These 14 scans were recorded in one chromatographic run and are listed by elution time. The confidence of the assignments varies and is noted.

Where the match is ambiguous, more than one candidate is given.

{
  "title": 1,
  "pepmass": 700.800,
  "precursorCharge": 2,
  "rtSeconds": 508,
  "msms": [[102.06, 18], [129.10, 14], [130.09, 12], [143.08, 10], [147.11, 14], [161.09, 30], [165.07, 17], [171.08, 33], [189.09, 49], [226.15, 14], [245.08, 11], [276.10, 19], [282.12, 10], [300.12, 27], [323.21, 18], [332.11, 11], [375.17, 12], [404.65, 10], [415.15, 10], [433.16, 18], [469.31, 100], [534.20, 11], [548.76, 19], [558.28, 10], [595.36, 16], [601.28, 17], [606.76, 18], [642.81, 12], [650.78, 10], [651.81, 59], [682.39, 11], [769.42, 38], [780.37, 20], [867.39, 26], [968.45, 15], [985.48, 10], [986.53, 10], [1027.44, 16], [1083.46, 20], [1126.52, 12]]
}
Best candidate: TSEDTSSGS[+79.9663]PPKK
Confidence: good
Molecular formula: C53H90N15O27P
Intensity explained: 78%
Bonds covered: 7 of 12
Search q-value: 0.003
Precursor neutral mass: 1399.585 Da
Order not fixed by the main ion series: T1-S2, S7-S9, P10-K12
Fragment assignments:
102.06	Imm-E
129.10	y1-H2O+
130.09	y1-NH3+
147.11	y1+
161.09	a2+
171.08	b2-H2O+
189.09	b2+
226.15	internal PK
245.08	internal ED
300.12	b3-H2O+
323.21	internal PPK
332.11	internal SED
433.16	b4+
469.31	y4+
534.20	b5+
595.36	y6-H3PO4+
601.28	y12-H3PO4++
606.76	y11++
651.81	p-H3PO4++
682.39	y7-H3PO4+
769.42	y8-H3PO4+
780.37	y7+
867.39	y8+
968.45	y9+
985.48	y10-H3PO4+
1083.46	y10+

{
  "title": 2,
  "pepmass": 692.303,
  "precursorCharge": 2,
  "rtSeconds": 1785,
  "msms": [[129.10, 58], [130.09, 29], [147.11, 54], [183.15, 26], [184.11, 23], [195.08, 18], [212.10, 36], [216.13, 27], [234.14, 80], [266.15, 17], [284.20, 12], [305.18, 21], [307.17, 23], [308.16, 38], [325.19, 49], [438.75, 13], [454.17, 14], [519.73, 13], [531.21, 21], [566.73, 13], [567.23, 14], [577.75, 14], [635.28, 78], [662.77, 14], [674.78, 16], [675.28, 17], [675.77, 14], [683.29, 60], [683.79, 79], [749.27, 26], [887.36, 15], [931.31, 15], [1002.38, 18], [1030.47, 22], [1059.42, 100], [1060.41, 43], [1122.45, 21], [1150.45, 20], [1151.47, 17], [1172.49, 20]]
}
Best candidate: NPLGDDDASATASK and a sodium ion in place of a proton (+21.982 Da), position not fixed by the fragments
Confidence: good
Precursor neutral mass: 1382.591 Da
Fragment assignments:
129.10	y1-H2O+
130.09	y1-NH3+
147.11	y1+
184.11	a2+
195.08	b2-NH3+
212.10	b2+
216.13	y2-H2O+
234.14	y2+
305.18	y3+
307.17	b3-H2O+
308.16	b3-NH3+
325.19	b3+
577.75	y12-H2O++
635.28	y13++
683.29	p-H2O++
683.79	p-NH3++
749.27	b7+
887.36	y9+
1002.38	y10+
1059.42	y11+
1150.45	b12+
1172.49	y12+

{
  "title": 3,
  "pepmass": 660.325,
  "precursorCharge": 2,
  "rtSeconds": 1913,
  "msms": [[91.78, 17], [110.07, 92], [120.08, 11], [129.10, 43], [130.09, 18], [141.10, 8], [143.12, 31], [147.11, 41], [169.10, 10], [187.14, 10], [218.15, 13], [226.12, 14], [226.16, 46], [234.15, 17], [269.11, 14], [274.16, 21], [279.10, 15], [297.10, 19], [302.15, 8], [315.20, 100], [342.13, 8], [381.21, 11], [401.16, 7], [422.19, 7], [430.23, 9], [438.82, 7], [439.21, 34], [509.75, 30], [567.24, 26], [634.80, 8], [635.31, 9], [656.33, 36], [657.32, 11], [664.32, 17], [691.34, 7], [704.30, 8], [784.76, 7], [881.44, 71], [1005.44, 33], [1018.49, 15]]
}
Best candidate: [+57.0215]-LMHPQPEDPAK
Confidence: fair
Precursor neutral mass: 1318.635 Da
Fragment assignments:
110.07	Imm-H
129.10	y1-H2O+
130.09	y1-NH3+
141.10	internal PA-CO
143.12	a1+
147.11	y1+
169.10	internal PA
218.15	y2+
226.12	internal PQ
269.11	internal MH
274.16	a2+
302.15	b2+
315.20	y3+
342.13	internal PED
430.23	y4+
439.21	b3+
509.75	y9++
567.24	internal PQPED
656.33	y6+
664.32	b5+
881.44	y8+
1005.44	b8+
1018.49	y9+

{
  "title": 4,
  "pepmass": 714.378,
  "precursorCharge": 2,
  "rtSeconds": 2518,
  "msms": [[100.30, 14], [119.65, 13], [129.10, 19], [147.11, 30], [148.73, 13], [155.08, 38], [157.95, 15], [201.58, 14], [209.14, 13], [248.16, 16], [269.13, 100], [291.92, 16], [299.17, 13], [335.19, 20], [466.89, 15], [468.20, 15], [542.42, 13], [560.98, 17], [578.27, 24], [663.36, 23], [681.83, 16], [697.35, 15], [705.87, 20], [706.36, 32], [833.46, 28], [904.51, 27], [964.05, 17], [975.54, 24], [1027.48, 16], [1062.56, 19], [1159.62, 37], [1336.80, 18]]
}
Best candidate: PGNPSAAAVQTVSTK
Confidence: firm
Molecular formula: C60H102N18O22
Intensity explained: 62%
Bonds covered: 10 of 14
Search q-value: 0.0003
Precursor neutral mass: 1426.741 Da
Order not fixed by the main ion series: P1-G2, A8-V9, Q10-V12
Fragment assignments:
129.10	y1-H2O+
147.11	y1+
155.08	b2+
248.16	y2+
269.13	b3+
299.17	internal AVQ
335.19	y3+
578.27	b7-NH3+
663.36	y6+
705.87	p-NH3++
833.46	y8+
904.51	y9+
975.54	y10+
1062.56	y11+
1159.62	y12+

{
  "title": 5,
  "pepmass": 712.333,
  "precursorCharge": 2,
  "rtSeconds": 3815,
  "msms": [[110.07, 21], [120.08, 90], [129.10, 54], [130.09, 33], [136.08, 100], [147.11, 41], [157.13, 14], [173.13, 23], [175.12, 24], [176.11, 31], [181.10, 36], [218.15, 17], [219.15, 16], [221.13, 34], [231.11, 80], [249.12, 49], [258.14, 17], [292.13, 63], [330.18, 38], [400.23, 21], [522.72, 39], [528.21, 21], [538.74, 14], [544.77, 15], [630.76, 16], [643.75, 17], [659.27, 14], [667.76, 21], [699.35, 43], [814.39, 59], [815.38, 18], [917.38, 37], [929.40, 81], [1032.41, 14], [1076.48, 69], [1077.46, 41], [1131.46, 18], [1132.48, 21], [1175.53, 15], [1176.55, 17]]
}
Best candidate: FTVFDN[+0.9840]GQNPQR
Confidence: firm
Molecular formula: C62H90N18O21
Intensity explained: 44%
Bonds covered: 7 of 11
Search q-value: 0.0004
Precursor neutral mass: 1422.651 Da
Order not fixed by the main ion series: F1-T2, G7-N9, P10-Q11
Fragment assignments:
120.08	Imm-F
175.12	y1+
221.13	a2+
231.11	b2-H2O+
249.12	b2+
330.18	b3-H2O+
400.23	y3+
538.74	y9++
699.35	y6+
814.39	y7+
929.40	y8+
1076.48	y9+
1175.53	y10+

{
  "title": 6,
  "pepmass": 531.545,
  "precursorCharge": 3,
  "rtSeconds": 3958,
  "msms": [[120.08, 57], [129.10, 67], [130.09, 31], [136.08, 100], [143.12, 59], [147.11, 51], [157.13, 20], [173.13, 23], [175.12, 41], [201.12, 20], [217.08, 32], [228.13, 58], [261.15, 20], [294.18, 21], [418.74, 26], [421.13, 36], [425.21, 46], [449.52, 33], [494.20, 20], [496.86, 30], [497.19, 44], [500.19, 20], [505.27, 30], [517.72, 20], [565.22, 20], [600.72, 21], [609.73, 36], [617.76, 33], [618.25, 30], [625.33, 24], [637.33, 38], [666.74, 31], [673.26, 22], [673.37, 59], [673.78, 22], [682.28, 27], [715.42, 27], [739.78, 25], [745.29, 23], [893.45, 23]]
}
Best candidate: NDEAEYVC[+57.0215]IAENK with a calcium ion in place of two protons (+37.947 Da); the site is not settled
Confidence: good
Precursor neutral mass: 1591.613 Da
Fragment assignments:
129.10	y1-H2O+
130.09	y1-NH3+
136.08	Imm-Y
147.11	y1+
261.15	y2+
517.72	y8++
617.76	y10++
682.28	y11++
739.78	y12++

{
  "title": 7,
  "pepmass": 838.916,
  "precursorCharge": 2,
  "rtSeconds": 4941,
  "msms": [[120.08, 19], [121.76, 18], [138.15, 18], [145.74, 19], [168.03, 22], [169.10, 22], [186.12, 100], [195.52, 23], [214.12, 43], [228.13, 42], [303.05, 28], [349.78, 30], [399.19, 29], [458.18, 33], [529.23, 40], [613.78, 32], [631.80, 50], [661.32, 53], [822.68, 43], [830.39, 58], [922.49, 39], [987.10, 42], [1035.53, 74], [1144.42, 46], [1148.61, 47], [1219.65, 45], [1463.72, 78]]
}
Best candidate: NVDEAINFINDREK
Confidence: good
Molecular formula: C71H113N21O26
Intensity explained: 58%
Bonds covered: 5 of 13
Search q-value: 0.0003
Precursor neutral mass: 1675.817 Da
Order not fixed by the main ion series: N1-V2, D3-E4, N7-I9, N10-K14
Fragment assignments:
120.08	Imm-F
186.12	a2+
214.12	b2+
228.13	internal IN
458.18	b4+
529.23	b5+
661.32	y5+
830.39	p-NH3++
1035.53	y8+
1148.61	y9+
1219.65	y10+
1463.72	y12+

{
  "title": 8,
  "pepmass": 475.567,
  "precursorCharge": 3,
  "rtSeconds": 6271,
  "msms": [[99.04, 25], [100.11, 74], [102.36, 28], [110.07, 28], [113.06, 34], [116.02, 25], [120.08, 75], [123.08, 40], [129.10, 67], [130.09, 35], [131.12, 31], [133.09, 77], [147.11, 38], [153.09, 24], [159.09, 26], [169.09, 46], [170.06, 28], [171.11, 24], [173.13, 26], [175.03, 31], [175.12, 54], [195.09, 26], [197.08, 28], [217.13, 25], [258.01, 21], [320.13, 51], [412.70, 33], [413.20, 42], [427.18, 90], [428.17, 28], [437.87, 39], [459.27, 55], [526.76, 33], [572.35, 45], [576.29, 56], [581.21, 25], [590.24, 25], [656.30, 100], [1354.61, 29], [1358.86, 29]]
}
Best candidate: IC[+57.0215]VLDVDLQGVR and a calcium ion in place of two protons (+37.947 Da), position not fixed by the fragments
Confidence: good
Precursor neutral mass: 1423.679 Da
Fragment assignments:
175.12	y1+
412.70	y7++
437.87	y11+++
459.27	y4+
526.76	y9++
572.35	y5+
576.29	y10++
656.30	y11++

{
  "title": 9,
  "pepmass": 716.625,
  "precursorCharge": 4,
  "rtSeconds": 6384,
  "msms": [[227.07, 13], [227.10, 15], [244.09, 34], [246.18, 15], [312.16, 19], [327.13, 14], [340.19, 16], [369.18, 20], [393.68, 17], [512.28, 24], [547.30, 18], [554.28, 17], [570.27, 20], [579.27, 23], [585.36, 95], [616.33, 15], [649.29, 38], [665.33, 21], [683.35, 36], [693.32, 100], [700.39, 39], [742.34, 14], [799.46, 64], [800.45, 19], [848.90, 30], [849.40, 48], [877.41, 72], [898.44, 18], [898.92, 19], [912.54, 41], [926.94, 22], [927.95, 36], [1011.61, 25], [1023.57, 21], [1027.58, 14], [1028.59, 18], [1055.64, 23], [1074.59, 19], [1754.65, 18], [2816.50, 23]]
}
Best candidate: no reliable match
Precursor neutral mass: 2862.471 Da

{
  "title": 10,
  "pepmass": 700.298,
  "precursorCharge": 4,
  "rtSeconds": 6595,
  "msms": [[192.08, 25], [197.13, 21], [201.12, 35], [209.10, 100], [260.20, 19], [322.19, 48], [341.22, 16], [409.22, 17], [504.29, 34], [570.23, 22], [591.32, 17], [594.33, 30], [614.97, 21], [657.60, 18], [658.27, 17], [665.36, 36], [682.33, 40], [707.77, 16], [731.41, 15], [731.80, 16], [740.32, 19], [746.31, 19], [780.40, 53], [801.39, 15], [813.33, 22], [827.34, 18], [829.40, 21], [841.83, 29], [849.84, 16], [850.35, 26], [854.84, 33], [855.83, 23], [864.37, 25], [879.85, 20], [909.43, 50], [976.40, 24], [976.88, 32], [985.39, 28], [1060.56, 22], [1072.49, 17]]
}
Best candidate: AHLSIC[+57.0215]FPDYDGPNTYEDAGNYIK with a calcium ion in place of two protons (+37.947 Da) (unlocalised)
Confidence: good
Precursor neutral mass: 2797.163 Da
Fragment assignments:
201.12	internal LS
209.10	b2+
260.20	y2+
322.19	b3+
409.22	b4+
504.29	b5-H2O+
594.33	y5+
665.36	y6+
682.33	b6+
707.77	b12++
780.40	y7+
813.33	b14++
829.40	b7+
854.84	b15-H2O++
909.43	y8+
976.40	y17-H2O++
976.88	y17-NH3++
985.39	y17++
1072.49	y9+

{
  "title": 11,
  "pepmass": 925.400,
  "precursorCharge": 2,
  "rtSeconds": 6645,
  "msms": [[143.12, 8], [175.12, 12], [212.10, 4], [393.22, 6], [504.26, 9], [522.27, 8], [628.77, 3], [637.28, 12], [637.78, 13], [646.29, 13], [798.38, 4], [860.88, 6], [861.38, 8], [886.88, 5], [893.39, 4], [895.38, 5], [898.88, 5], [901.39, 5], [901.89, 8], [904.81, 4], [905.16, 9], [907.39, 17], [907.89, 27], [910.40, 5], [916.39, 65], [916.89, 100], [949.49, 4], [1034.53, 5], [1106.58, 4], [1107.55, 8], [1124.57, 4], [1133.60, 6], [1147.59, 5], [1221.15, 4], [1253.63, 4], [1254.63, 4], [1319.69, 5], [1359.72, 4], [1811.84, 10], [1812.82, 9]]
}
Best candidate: none found
Precursor neutral mass: 1848.785 Da

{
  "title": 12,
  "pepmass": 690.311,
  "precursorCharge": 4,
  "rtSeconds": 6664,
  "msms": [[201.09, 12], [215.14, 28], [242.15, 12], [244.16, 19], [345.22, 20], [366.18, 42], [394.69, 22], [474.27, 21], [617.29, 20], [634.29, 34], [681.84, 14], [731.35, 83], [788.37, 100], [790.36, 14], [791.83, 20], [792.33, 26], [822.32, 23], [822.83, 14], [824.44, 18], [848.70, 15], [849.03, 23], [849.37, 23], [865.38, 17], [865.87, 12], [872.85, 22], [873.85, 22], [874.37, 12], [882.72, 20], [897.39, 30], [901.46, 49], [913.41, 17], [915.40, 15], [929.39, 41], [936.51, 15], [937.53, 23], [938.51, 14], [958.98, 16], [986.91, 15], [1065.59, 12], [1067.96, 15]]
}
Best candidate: ITGTNAEVM[+15.9949]PAQWEFQIGPC[+57.0215]EGIR with a calcium ion in place of two protons (+37.947 Da); the site is not settled
Confidence: speculative
Precursor neutral mass: 2757.215 Da
Fragment assignments:
201.09	internal AE
215.14	b2+
242.15	internal QI
244.16	a3+
345.22	y3+
366.18	y6++
394.69	y7++
474.27	y4+
634.29	y5+
731.35	y6+
788.37	y7+
901.46	y8+
913.41	y15++
986.91	y16++

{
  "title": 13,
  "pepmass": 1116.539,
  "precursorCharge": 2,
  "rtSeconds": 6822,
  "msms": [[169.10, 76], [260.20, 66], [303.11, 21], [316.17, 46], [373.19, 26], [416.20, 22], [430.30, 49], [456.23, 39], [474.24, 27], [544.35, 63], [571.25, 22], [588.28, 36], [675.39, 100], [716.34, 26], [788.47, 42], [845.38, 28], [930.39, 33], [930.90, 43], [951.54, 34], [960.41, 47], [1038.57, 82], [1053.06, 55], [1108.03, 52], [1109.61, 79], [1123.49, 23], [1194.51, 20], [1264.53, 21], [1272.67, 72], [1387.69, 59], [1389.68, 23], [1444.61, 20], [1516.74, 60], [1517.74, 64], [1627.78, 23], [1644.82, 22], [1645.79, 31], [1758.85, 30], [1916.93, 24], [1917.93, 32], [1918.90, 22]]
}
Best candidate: PAFGTNQEDYASYIMNGIIK
Confidence: firm
Molecular formula: C100H150N24O32S
Intensity explained: 83%
Bonds covered: 16 of 19
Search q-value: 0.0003
Precursor neutral mass: 2231.063 Da
Order not fixed by the main ion series: P1-A2, G17-I18, I19-K20
Fragment assignments:
169.10	b2+
260.20	y2+
303.11	internal MNG
316.17	b3+
373.19	b4+
416.20	internal IMNG
430.30	y4+
456.23	b5-H2O+
474.24	b5+
544.35	y5+
571.25	b6-NH3+
588.28	b6+
675.39	y6+
716.34	b7+
788.47	y7+
845.38	b8+
951.54	y8+
960.41	b9+
1038.57	y9+
1108.03	p-NH3++
1109.61	y10+
1194.51	b11+
1272.67	y11+
1387.69	y12+
1444.61	b13+
1516.74	y13+
1517.74	y13+ iso1
1627.78	y14-NH3+
1758.85	y15+
1916.93	y17+
1917.93	y17+ iso1

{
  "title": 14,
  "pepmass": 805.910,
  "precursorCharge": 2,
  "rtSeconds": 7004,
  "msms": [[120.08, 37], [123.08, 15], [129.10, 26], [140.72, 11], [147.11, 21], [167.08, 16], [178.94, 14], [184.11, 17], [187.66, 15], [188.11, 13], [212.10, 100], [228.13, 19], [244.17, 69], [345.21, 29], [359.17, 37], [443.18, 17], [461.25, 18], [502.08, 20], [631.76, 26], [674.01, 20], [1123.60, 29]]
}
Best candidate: PNFEEFFEILTPK
Confidence: firm
Molecular formula: C78H111N15O22
Intensity explained: 64%
Bonds covered: 6 of 12
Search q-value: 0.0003
Precursor neutral mass: 1609.805 Da
Order not fixed by the main ion series: P1-N2, E5-L10
Fragment assignments:
120.08	Imm-F
129.10	y1-H2O+
147.11	y1+
184.11	a2+
212.10	b2+
244.17	y2+
345.21	y3+
359.17	b3+
1123.60	y9+

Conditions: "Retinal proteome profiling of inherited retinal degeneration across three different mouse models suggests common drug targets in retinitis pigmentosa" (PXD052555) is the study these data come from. The origin of the sample is Mus musculus. Retinal proteomes of inherited retinal degeneration mouse models were compared with age- and sex-matched wild-type mice to find shared disease pathways and possible drug targets in retinitis pigmentosa. This set holds the rd10 cohort reared in darkness to postnatal day 28, then moved to cyclic light and sampled at postnatal day 38, with 6 rd10 and 6 wild-type retinas analysed by data-dependent acquisition. Conditions of this sample: material: retina; genotype: wild type; health: healthy; time: postnatal day 38; setting: dark rearing to postnatal day 28, then cyclic light rearing for 9 days; sex: male. The protein sample was treated with trypsin for digestion. Mass spectrometer: Q Exactive. Fragmentation method: HCD.